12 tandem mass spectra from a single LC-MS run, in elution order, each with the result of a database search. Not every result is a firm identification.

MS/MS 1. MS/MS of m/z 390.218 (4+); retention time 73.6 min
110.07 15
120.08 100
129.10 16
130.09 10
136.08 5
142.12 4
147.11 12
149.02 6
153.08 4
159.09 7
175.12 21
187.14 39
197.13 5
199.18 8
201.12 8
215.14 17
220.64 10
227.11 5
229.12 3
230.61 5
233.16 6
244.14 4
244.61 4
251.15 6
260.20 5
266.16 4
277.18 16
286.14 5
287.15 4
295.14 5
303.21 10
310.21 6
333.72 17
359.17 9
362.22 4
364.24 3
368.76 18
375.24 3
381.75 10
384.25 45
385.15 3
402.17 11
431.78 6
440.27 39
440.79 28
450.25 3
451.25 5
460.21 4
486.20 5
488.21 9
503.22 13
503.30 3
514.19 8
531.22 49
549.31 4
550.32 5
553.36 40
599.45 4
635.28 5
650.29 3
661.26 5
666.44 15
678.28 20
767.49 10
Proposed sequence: [Carbamyl]-SRDEFLTLIHKR [0.75] or none of these [0.25]
Assignments: 175.12 = y1, 303.21 = y2, 440.27 = y3, 220.64 = y3++, 553.36 = y4, 277.18 = y4++, 666.44 = y5, 333.72 = y5++, 767.49 = y6, 384.25 = y6++, 440.79 = y7++, 287.15 = b2, 402.17 = b3, 531.22 = b4, 678.28 = b5, 375.24 = y6-H2O++, 431.78 = y7-H2O++, 385.15 = b3-NH3, 514.19 = b4-NH3, 661.26 = b5-NH3, 503.22 = a4, 187.14 = LT-CO internal, 197.13 = LT-H2O internal, 215.14 = LT internal, 251.15 = IH internal, 266.16 = HK internal, 364.24 = LIH internal, 110.07 = immonium H, 120.08 = immonium F

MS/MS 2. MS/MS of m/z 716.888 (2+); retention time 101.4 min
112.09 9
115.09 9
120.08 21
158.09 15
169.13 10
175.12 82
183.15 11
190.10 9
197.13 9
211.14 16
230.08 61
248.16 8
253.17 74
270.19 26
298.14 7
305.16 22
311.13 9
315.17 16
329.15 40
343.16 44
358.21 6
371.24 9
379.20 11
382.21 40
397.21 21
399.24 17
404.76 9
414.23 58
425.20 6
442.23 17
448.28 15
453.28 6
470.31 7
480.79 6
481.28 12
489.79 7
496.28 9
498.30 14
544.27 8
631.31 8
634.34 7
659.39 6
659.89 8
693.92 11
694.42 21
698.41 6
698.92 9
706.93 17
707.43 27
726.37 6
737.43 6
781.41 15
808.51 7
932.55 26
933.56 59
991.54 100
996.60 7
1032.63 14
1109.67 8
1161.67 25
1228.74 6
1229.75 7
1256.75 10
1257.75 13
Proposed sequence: VN[Deamidated]NIPIFADSITK [0.90] or VNN[Deamidated]IPIFADSITK [0.10]
Localization is not certain.
PTMs: deamidation on N2
Matched intensity: 31%
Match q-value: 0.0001
From protein: Uncharacterized protein (NEMVEDRAFT_v1g248489, A7T1D0)
Assignments, assuming the first: 248.16 = y2, 448.28 = y4, 634.34 = y6, 781.41 = y7, 991.54 = y9, 496.28 = y9++, 329.15 = b3, 442.23 = b4, 311.13 = b3-H2O, 425.20 = b4-NH3, 414.23 = a4, 343.16 = N[Deamidated]NI internal, 358.21 = PIF internal, 544.27 = PIFAD internal, 631.31 = PIFADS internal, 120.08 = immonium F

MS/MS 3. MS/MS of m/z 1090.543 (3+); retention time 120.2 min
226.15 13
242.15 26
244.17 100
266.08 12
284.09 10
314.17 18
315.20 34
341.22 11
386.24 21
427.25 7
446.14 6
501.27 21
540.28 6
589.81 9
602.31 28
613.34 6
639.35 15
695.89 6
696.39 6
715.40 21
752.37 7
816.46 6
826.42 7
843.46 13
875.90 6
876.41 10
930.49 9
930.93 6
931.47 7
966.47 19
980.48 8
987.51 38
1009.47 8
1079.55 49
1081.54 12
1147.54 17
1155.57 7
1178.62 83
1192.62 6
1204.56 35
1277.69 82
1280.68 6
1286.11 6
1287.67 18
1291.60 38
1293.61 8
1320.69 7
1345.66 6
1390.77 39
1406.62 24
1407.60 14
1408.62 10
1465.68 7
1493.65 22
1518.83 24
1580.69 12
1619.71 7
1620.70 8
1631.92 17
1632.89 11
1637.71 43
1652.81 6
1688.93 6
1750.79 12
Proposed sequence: VVDLWSEHLVVLQLGSSDSGC[Carbamidomethyl]GSQLTDAAPK at M+1 [0.99]
PTMs: carbamidomethylation on C21
Matched intensity: 84%
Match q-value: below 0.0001
From protein: RING-type E3 ubiquitin transferase (NEMVEDRAFT_v1g244505, A7SDG7)
Assignments: 244.17 = y2, 315.20 = y3, 386.24 = y4, 501.27 = y5, 602.31 = y6, 715.40 = y7, 843.46 = y8, 930.49 = y9, 987.51 = y10, 1147.54 = y11, 1204.56 = y12, 1291.60 = y13, 1406.62 = y14, 1493.65 = y15, 1580.69 = y16, 1637.71 = y17, 1750.79 = y18, 875.90 = y18++, 314.17 = b3, 427.25 = b4, 613.34 = b5, 966.47 = b8, 1079.55 = b9, 540.28 = b9++, 1178.62 = b10, 589.81 = b10++, 1277.69 = b11, 639.35 = b11++, 1390.77 = b12, 695.89 = b12++, 1518.83 = b13, 1631.92 = b14, 816.46 = b14++, 1688.93 = b15, 226.15 = y2-H2O, 1619.71 = y17-H2O, 930.93 = y19-H2O++, 242.15 = LQ internal, 341.22 = VLQ internal, 696.39 = b12++ M+1, 876.41 = y18++ M+1, 1620.70 = y17-H2O M+1

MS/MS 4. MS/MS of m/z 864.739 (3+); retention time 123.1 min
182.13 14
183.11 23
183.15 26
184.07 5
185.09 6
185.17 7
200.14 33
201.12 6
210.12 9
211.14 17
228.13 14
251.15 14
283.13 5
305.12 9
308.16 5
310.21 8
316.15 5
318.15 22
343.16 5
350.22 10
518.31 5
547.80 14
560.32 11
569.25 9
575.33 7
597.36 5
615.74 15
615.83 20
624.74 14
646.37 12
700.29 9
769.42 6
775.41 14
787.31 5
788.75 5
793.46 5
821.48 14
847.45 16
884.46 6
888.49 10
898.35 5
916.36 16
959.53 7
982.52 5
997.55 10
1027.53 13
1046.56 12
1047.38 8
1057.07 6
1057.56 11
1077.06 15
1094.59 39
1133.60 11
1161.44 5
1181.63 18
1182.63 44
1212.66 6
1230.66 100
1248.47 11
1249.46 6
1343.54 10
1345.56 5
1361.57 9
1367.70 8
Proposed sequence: SLC[Carbamidomethyl]HAMSEMNSIPSSALEAWLTR at M+1 [0.99]
PTMs: carbamidomethylation on C3
Matched intensity: 46%
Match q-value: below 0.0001
From protein: UBR-type domain-containing protein (NEMVEDRAFT_v1g164322, A7RYW6)
Assignments: 575.33 = y4, 646.37 = y5, 775.41 = y6, 888.49 = y7, 959.53 = y8, 1046.56 = y9, 1133.60 = y10, 1230.66 = y11, 615.83 = y11++, 201.12 = b2, 569.25 = b5, 700.29 = b6, 916.36 = b8, 1161.44 = b10, 1248.47 = b11, 624.74 = b11++, 1361.57 = b12, 183.11 = b2-H2O, 898.35 = b8-H2O, 615.74 = b11-H2O++, 1343.54 = b12-H2O, 183.15 = IP-CO internal, 185.09 = PS internal, 211.14 = IP internal, 343.16 = PSSA internal

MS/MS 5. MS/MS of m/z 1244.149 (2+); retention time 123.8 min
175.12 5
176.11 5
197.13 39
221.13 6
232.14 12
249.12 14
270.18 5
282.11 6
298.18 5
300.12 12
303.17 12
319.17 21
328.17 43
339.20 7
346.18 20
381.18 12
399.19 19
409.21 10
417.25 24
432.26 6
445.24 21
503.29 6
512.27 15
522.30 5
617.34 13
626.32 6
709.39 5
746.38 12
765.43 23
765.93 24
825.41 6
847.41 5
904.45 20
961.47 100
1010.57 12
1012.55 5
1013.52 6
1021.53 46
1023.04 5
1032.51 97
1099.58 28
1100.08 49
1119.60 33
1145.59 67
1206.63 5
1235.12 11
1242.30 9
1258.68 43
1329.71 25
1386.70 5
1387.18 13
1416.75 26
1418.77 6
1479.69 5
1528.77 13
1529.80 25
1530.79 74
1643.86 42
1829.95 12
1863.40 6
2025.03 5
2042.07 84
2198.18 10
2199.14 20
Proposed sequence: FTPVPDSVINSALLAGGTENALSGR at M+1 [0.99]
PTMs: none
Matched intensity: 74%
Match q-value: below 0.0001
From protein: Pre-mRNA-processing factor 6 (NEMVEDRAFT_v1g130381, A7SSX5)
Assignments: 175.12 = y1, 232.14 = y2, 319.17 = y3, 432.26 = y4, 503.29 = y5, 617.34 = y6, 746.38 = y7, 904.45 = y9, 961.47 = y10, 1032.51 = y11, 1145.59 = y12, 1258.68 = y13, 1329.71 = y14, 1416.75 = y15, 1530.79 = y16, 1643.86 = y17, 2042.07 = y21, 1021.53 = y21++, 1119.60 = y23++, 249.12 = b2, 346.18 = b3, 445.24 = b4, 2025.03 = y21-NH3, 328.17 = b3-H2O, 825.41 = b8-H2O, 221.13 = a2, 417.25 = a4, 197.13 = PV internal, 282.11 = PDS-H2O internal, 298.18 = TPV internal, 300.12 = PDS internal, 399.19 = VPDS internal, 409.21 = PVPD internal, 512.27 = PDSVI internal, 626.32 = PDSVIN internal

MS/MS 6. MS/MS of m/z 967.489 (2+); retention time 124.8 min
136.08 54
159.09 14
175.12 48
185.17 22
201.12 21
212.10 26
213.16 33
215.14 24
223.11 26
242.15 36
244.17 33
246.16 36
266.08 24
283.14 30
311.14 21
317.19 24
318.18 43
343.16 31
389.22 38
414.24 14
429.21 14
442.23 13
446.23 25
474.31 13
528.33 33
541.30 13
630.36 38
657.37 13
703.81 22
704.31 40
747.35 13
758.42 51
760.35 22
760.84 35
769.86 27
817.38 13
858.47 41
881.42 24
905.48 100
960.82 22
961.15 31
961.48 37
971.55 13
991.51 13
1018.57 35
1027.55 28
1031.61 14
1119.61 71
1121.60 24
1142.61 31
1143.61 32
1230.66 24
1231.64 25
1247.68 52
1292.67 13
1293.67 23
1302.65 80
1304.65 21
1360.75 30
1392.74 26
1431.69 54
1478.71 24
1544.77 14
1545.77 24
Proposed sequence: FGLALEC[Carbamidomethyl]GNIEVALEAAR at M+1 [0.90]
PTMs: carbamidomethylation on C7
Matched intensity: 32%
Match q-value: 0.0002
From protein: Coatomer subunit alpha (NEMVEDRAFT_v1g187173, A7S9A4)
Assignments: 175.12 = y1, 246.16 = y2, 317.19 = y3, 446.23 = y4, 630.36 = y6, 858.47 = y8, 971.55 = y9, 1142.61 = y11, 1302.65 = y12, 1431.69 = y13, 1544.77 = y14, 318.18 = b3, 389.22 = b4, 429.21 = y4-NH3, 541.30 = y5-H2O, 242.15 = GLA internal, 1143.61 = y11 M+1, 1545.77 = y14 M+1

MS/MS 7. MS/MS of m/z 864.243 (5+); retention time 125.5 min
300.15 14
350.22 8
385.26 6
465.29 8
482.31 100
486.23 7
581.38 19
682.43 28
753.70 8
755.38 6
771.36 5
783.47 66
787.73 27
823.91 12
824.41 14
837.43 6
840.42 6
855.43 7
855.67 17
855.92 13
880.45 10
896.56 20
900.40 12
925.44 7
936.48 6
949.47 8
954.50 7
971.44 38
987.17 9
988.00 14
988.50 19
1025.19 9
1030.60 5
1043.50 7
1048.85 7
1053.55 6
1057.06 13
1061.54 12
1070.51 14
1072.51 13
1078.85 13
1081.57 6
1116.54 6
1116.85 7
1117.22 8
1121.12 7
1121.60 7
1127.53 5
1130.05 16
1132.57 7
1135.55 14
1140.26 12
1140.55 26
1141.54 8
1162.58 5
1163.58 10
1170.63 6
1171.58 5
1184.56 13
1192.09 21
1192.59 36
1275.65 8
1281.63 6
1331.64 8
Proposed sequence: AIDFSGNSLEKLPAEIGHMEHLQTLN[Deamidated]LNC[Carbamidomethyl]NALTTVPPLR at M+2 [0.30] or AIDFSGNSLEKLPAEIGHMEHLQTLNLN[Deamidated]C[Carbamidomethyl]NALTTVPPLR at M+2 [0.25] or AIDFSGNSLEKLPAEIGHMEHLQTLNLNC[Carbamidomethyl]N[Deamidated]ALTTVPPLR at M+2 [0.15] or AIDFSGNSLEKLPAEIGHMEHLQTLNLNC[Carbamidomethyl]NALTTVPPLR at M+3 [0.05] or none of these [0.25]
The extra dalton could be deamidation or an isotope peak.
Assignments, assuming the first: 385.26 = y3, 482.31 = y4, 581.38 = y5, 682.43 = y6, 783.47 = y7, 896.56 = y8, 300.15 = b3, 1162.58 = b11, 1275.65 = b12, 1070.51 = b20++, 1078.85 = b29+++, 1116.85 = b30+++, 1140.55 = b31+++, 465.29 = y4-NH3, 954.50 = y17-H2O++, 1130.05 = b21-H2O++, 1163.58 = b11 M+1

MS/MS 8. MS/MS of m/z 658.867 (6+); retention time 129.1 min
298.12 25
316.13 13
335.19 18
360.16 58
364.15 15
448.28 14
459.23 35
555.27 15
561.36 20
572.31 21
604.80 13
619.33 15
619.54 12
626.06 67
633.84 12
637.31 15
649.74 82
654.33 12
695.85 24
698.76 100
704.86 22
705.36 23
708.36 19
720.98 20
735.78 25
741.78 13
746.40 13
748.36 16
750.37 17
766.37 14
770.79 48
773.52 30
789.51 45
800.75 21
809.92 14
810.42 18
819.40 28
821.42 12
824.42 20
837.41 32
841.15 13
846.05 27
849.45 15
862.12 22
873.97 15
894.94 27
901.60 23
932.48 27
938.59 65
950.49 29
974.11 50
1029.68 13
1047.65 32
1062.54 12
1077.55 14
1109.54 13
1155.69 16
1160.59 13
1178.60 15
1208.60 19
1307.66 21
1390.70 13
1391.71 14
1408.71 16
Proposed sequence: MVEVLAEEAHVVTPMSEFAGQIHAIVKQKLVLLSTK at M+2 [0.99]
PTMs: none
Matched intensity: 67%
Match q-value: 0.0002
From protein: Vitellogenin (NEMVEDRAFT_v1g205229, A7S177)
Assignments: 335.19 = y3, 448.28 = y4, 561.36 = y5, 773.52 = y7, 901.60 = y8, 720.98 = y13++, 789.51 = y14++, 846.05 = y15++, 938.59 = y17++, 626.06 = y17+++, 974.11 = y18++, 649.74 = y18+++, 1047.65 = y19++, 698.76 = y19+++, 741.78 = y20+++, 1155.69 = y21++, 770.79 = y21+++, 360.16 = b3, 459.23 = b4, 572.31 = b5, 1109.54 = b10, 555.27 = b10++, 1208.60 = b11, 604.80 = b11++, 1307.66 = b12, 654.33 = b12++, 1408.71 = b13, 704.86 = b13++, 1390.70 = b13-H2O, 695.85 = b13-H2O++, 298.12 = PMS-H2O internal, 316.13 = PMS internal, 364.15 = SEF internal, 705.36 = b13++ M+1, 1391.71 = b13-H2O M+1

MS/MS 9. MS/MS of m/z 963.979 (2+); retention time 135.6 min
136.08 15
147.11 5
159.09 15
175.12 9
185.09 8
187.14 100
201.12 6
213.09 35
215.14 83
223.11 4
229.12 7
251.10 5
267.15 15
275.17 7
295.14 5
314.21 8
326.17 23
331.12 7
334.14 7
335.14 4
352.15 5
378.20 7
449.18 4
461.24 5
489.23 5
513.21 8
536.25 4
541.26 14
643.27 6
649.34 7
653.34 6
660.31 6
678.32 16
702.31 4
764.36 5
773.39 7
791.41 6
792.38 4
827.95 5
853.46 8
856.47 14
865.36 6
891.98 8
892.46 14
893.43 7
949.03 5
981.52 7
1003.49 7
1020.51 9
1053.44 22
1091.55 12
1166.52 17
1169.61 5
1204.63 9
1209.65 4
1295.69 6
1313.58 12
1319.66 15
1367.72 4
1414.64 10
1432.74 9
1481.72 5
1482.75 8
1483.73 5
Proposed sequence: AGSDIDASNLQSLFMSLR at M+2 [0.85] or none of these [0.15]
PTMs: none
Matched intensity: 7%
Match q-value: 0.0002
From protein: Caspase-8 (NEMVEDRAFT_v1g234921, A7S4V9)
Assignments: 175.12 = y1, 653.34 = y5, 853.46 = y7, 981.52 = y8, 1295.69 = y11, 1481.72 = y13, 331.12 = b4

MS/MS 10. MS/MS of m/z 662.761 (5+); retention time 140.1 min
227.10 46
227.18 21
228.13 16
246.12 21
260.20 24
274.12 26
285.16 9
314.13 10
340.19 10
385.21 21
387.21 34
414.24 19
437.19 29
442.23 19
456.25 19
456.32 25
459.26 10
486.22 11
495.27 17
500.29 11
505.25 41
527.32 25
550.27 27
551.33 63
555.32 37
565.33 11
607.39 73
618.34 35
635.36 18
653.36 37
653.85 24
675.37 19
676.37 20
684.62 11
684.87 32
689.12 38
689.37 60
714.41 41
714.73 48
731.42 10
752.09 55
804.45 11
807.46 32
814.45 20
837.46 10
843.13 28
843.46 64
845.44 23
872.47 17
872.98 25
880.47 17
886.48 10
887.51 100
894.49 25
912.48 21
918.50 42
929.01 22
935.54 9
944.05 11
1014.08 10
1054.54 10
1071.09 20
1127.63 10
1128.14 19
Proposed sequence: LGVDGLPESWLNGLLHKEWLDKEIAAYLK at M+2 [0.98]
PTMs: none
Matched intensity: 36%
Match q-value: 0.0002
From protein: ADP-ribosylglycohydrolase (NEMVEDRAFT_v1g243600, A7S8N1)
Assignments: 260.20 = y2, 565.33 = y5, 807.46 = y7, 935.54 = y8, 675.37 = y11++, 872.47 = y14++, 929.01 = y15++, 1014.08 = y17++, 676.37 = y17+++, 1071.09 = y18++, 714.41 = y18+++, 1127.63 = y19++, 752.09 = y19+++, 843.13 = y21+++, 918.50 = y23+++, 385.21 = b4, 442.23 = b5, 555.32 = b6, 1054.54 = b28+++, 414.24 = a5, 527.32 = a6, 285.16 = LNG internal, 314.13 = PES internal, 340.19 = LPE internal, 843.46 = y21+++ M+1, 872.98 = y14++ M+1

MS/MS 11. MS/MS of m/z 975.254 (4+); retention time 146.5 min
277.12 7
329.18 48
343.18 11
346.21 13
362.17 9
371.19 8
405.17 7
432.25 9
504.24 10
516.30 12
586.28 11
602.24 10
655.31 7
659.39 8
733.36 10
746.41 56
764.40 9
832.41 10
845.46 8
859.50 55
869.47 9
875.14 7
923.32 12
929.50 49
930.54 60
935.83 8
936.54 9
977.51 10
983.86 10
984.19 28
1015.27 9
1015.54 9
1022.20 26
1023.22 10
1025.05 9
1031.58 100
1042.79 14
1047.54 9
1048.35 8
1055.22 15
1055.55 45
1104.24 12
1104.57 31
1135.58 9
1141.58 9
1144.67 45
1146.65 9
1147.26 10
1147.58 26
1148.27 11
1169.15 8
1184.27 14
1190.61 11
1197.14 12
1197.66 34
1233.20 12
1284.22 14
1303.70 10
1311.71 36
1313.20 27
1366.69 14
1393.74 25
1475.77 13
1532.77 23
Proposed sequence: SQIQEFVDYYGTAGVQHIALNTSDIITAISNLKER at M+3 [0.55] or SQIQEFVDYYGTAGVQHIALN[Deamidated]TSDIITAISNLKER at M+2 [0.25] or SQIQEFVDYYGTAGVQ[Deamidated]HIALNTSDIITAISNLKER at M+2 [0.05]
The extra dalton could be deamidation or an isotope peak.
From protein: HNF-HNF class homeobox protein (Q0ZRG4)
Assignments, assuming the first: 432.25 = y3, 659.39 = y5, 746.41 = y6, 859.50 = y7, 930.54 = y8, 1031.58 = y9, 516.30 = y9++, 1144.67 = y10, 1197.14 = y22++, 1311.71 = y25++, 329.18 = b3, 586.28 = b5, 733.36 = b6, 832.41 = b7, 362.17 = FVD internal, 371.19 = IQE internal, 504.24 = QEFV internal

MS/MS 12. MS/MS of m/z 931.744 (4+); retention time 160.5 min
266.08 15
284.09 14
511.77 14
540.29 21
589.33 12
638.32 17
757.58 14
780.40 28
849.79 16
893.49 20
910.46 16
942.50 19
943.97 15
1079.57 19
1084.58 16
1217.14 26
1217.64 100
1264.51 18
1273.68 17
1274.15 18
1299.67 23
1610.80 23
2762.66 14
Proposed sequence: NPRPSDIIQGVLGDC[Carbamidomethyl]WFLSSLAVLAERPELLEK at M+1 [0.55] or none of these [0.45]
Assignments: 1084.58 = y9, 1217.14 = y21++, 1273.68 = y22++, 780.40 = b7, 893.49 = b8, 589.33 = b11++, 1217.64 = y21++ M+1

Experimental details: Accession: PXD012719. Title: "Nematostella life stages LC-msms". organism=Nematostella vectensis. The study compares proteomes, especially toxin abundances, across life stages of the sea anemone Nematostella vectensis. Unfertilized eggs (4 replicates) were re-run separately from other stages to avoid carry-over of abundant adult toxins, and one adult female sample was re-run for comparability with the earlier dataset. Digestion of the proteins employed trypsin. Acquisition details: instrument Q Exactive, fragmentation HCD.